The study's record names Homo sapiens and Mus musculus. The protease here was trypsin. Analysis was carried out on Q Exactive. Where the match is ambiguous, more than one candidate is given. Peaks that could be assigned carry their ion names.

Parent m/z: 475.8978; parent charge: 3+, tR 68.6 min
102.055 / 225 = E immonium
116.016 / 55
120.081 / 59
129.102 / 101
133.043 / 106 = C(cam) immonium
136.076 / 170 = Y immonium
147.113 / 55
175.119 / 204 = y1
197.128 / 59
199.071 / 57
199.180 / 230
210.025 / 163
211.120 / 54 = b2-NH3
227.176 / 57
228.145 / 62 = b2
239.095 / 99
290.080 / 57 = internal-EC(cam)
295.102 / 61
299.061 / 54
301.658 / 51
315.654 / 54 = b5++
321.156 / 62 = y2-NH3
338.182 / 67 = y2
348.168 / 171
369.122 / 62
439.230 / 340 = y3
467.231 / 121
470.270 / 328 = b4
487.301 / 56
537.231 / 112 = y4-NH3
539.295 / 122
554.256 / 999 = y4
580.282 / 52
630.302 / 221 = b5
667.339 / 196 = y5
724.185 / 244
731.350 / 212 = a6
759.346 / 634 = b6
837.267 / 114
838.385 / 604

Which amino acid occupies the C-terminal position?
Arginine, i.e. R.

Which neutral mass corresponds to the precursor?
The neutral mass is 1424.672 Da, from (m/z − 1.00728) × 3.

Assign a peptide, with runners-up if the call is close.
ARLEC(cam)EIDTYR
How sure: high, 99%

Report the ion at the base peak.
m/z: 554.256 | Ion: y4 | Description: the last 4 residues (DTYR), charge 1+

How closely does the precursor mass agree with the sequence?
Theoretical m/z 475.8979; mass error -0.2 ppm.